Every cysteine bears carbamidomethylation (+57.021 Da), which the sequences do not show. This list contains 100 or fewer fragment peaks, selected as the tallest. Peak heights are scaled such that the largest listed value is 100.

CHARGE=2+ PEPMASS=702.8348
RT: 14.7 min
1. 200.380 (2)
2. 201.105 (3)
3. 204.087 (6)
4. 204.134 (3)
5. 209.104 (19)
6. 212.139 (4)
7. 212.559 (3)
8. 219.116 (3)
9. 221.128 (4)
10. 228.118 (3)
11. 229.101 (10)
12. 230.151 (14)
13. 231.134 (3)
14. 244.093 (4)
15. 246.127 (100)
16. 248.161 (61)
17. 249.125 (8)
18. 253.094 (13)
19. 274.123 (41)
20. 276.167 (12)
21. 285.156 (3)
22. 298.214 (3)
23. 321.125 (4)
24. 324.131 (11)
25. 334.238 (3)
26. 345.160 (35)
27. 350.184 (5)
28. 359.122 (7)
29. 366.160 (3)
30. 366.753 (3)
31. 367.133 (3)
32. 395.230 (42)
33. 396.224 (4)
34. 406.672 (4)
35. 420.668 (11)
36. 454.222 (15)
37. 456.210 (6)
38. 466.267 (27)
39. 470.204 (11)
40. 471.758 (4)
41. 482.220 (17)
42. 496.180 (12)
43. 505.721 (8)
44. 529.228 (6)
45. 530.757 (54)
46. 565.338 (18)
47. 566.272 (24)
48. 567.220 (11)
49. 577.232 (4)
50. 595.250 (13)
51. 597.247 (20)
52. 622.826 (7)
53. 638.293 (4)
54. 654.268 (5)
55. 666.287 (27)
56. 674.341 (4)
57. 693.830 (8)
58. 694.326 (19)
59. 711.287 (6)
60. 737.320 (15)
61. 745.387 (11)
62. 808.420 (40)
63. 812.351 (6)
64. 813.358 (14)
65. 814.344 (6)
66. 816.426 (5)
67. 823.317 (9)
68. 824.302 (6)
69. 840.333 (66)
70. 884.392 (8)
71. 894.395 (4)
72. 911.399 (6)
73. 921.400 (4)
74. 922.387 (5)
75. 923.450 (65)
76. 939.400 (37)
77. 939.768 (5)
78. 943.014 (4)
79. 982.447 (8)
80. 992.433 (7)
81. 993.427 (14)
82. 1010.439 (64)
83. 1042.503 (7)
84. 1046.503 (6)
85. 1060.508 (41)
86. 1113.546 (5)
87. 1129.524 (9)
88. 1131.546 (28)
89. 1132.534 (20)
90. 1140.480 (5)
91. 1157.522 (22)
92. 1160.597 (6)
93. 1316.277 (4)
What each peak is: internal-AH = 209.10, internal-FT-CO = 221.13, y2-H2O = 230.15, y2-NH3 = 231.13, internal-GGE = 244.09, a2 = 246.13, y2 = 248.16, internal-FT = 249.13, internal-HN(+0.98) = 253.09, b2 = 274.12, internal-AHN(+0.98) = 324.13, b3 = 345.16, internal-N(+0.98)GGE = 359.12, y3 = 395.23, b8²⁺ = 420.67, a4 = 454.22, y4 = 466.27, b9²⁺ = 470.20, b4 = 482.22, b10²⁺ = 505.72, y10²⁺ = 530.76, y5 = 565.34, y11²⁺ = 566.27, b5 = 597.25, b6 = 654.27, precursor-H2O²⁺ = 693.83, precursor-NH3²⁺ = 694.33, b7 = 711.29, y8 = 808.42, b8 = 840.33, y9 = 923.45, b9 = 939.40, a10 = 982.45, b10-H2O = 992.43, b10 = 1010.44, y10-H2O = 1042.50, y10 = 1060.51, y11 = 1131.55, b11-NH3 = 1140.48
Match: CLAHN(+0.98)GGEVAFTK
Chance of being right: 99%
Modified residues: deamidation on N5; Calculated monoisotopic mass: 1403.6504 Da; Mass error: +3.3 ppm; Explained intensity: 72%; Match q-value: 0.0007; Source protein: Transferrin (LOC113509694, Q6UQ29); Location: 227-239; Taxon: Galleria mellonella; Order not fixed by the main ion series: C1-L2, T12-K13

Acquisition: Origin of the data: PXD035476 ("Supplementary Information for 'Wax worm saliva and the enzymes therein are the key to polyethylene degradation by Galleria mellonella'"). Species sampled: Galleria mellonella. The study asks whether wax worm (Galleria mellonella larva) saliva and its enzymes oxidize and depolymerize polyethylene. Saliva proteins were profiled by shotgun proteomics, and fractions from size exclusion and ion exchange chromatography were analysed to narrow down candidate oxidases. Recorded for this sample: material: saliva; time: larva; medium: beeswax. Enzyme used for proteolysis: trypsin. The peptides were measured on Q Exactive HF.